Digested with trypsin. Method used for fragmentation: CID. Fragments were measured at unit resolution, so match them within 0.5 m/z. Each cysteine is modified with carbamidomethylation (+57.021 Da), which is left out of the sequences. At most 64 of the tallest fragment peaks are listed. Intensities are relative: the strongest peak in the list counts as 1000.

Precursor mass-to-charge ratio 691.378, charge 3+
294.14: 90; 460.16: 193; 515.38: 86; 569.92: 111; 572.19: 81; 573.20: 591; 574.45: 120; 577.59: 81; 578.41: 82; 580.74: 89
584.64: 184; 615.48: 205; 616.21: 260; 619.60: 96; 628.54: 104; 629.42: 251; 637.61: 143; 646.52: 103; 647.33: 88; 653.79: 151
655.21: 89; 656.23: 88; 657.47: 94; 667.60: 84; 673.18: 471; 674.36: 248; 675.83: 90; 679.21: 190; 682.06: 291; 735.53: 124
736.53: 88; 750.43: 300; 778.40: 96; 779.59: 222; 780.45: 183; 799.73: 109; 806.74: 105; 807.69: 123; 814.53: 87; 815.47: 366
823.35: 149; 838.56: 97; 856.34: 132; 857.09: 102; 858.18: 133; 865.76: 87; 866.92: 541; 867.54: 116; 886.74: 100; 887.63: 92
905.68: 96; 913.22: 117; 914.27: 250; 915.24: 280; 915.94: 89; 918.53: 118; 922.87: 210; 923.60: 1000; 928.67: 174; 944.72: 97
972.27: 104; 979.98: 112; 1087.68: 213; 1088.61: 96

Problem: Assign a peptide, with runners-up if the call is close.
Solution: {"ILISSHK[Label:13C(6)15N(2)]LEDIELICDR[Label:13C(6)15N(4)]": "confident, 99%"}

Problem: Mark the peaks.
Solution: 923.60 [y15(2+)], 573.20 [y4], 866.92 [y14(2+)], 815.47 [y6], 750.43 [b13(2+)], 629.42 [b11(2+)], 460.16 [y3], 928.67 [y7], 823.35 [y13(2+)], 979.98 [y16(2+)], 944.72 [b16(2+)], 515.38 [b9(2+)]

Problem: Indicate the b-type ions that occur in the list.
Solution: b9, b11, b13 and b16.

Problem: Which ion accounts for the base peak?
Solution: The signal at m/z 923.60 is annotated y15(2+): the last 15 residues (ISSHKLEDIELICDR), charge 2+.

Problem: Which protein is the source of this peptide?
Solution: ABC transporter ATP-binding protein (NWMN_1867, A0A0H3K9G3), residues 173 to 189.